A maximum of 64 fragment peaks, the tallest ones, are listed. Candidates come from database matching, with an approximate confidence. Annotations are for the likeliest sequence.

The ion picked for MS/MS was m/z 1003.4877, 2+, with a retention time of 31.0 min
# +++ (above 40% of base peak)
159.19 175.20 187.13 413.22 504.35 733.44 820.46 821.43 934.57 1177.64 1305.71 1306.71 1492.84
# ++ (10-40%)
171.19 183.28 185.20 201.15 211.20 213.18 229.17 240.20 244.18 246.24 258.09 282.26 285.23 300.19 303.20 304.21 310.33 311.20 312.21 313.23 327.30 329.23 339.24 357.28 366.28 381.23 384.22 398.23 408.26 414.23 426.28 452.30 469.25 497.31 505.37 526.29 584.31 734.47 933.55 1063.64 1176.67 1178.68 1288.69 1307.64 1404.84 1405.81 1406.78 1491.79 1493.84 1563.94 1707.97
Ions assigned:
  175.20 y1
  304.21 y2
  504.35 y4
  733.44 y7
  820.46 y8
  933.55 y9
  1176.67 y11
  1305.71 y12
  1404.84 y13
  1491.79 y14
  187.13 b2
  300.19 b3
  357.28 b4
  1288.69 y12-NH3
  282.26 b3-H2O
  339.24 b4-H2O
  426.28 b5-H2O
  497.31 b6-H2O
  584.31 b7-H2O
  159.19 a2
  329.23 a4
  505.37 y4 isotope
  821.43 y8 isotope
Likeliest peptide: SVLGSASVENELSGGDTVER
Certainty: 0.99
Formula: C81H136N24O35; Calculated monoisotopic mass: 2004.9600 Da; Backbone bonds with an ion: 13 of 19; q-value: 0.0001; Order not fixed by the main ion series: S1-V2, S5-A6, N10-E11, G14-D16, T17-V18

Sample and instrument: Sample species: Apis mellifera. Sample conditions: material: hemocytes; extract: cell-surface tryptic shaving peptides. Digestion protease: trypsin. Mass spectrometer Orbitrap Exploris 240, fragmentation HCD. Low-resolution MS/MS; allow 0.5 m/z on fragment masses.